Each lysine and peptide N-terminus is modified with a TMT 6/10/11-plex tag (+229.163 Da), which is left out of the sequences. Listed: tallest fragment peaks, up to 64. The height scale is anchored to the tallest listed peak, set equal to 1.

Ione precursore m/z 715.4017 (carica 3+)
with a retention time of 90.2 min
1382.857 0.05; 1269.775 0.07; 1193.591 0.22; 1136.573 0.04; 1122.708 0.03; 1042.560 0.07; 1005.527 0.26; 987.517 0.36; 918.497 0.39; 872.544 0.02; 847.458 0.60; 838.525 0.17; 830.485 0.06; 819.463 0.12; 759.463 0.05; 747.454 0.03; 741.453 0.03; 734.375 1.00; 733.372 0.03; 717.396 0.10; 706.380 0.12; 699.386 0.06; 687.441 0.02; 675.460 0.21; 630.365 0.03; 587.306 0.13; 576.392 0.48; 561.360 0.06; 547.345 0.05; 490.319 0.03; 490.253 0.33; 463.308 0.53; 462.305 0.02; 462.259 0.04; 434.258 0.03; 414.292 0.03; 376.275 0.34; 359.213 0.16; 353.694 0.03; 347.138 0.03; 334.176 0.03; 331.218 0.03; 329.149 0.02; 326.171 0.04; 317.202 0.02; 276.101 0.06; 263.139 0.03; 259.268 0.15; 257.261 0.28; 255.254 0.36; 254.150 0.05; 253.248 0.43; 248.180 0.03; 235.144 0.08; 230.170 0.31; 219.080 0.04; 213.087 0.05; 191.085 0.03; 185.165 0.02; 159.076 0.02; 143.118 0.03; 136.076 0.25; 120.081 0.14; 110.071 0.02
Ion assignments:
m/z 376.275: y1 +K
m/z 463.308: y2 +S
m/z 576.392: y3 +I
m/z 675.460: y4 +V
m/z 838.525: y5 +Y
m/z 359.213: b1 +E
m/z 490.253: b2 +M
m/z 587.306: b3 +P
m/z 734.375: b4 +F
m/z 847.458: b5 +I
m/z 918.497: b6 +A
m/z 1005.527: b7 +S
m/z 1136.573: b8 +M
m/z 1193.591: b9 +G
m/z 819.463: y13-17^2
m/z 987.517: b7-18
m/z 331.218: a1
m/z 462.259: a2
m/z 706.380: a4
m/z 159.076: AS internal
m/z 191.085: SM-28 internal
m/z 219.080: SM internal
m/z 235.144: YV-28 internal
m/z 263.139: YV internal
m/z 276.101: SMG internal
m/z 334.176: GIY internal
m/z 347.138: ASMG internal
m/z 120.081: Imm-F
m/z 136.076: Imm-Y
m/z 230.170: tag ion
ID: EMPFIASMGIYVISK [0.99]
Modified residues: only the fixed ones
Molecular formula: C94[13C]8H164N18[15N]2O25S2
Calculated mass: 2143.1827 Da
Matched intensity: 73%
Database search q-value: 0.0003
Precursor neutral mass: 2143.183 Da

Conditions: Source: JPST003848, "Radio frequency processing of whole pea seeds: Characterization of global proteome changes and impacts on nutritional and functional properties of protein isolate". The sample was sourced from Lathyrus oleraceus subsp. oleraceus. Conditions of this sample: material: seed protein isolate. Digest: trypsin. The instrument in this experiment was Q Exactive.